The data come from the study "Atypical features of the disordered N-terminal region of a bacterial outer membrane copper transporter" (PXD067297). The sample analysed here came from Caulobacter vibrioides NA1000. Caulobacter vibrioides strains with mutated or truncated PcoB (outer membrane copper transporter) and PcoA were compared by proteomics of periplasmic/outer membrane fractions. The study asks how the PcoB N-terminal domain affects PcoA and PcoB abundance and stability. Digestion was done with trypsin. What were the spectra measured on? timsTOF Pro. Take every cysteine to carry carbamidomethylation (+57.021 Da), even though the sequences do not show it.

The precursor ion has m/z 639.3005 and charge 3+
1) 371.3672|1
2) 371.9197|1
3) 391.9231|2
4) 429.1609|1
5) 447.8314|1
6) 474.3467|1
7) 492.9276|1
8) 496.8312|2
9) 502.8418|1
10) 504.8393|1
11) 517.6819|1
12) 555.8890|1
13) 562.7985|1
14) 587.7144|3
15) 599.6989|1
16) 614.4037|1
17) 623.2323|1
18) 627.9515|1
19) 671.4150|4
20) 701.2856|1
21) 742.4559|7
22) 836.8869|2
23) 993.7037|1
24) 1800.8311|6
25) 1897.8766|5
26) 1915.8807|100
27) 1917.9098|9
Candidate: DGASAQYGSDAIAGVINLR and a calcium ion in place of two protons (+37.947 Da), position not fixed by the fragments (tentative)
Peaks accounted for: 614.4037 -> y5, 671.4150 -> y6, 742.4559 -> y7, 836.8869 -> y16(2+), 1800.8311 -> y18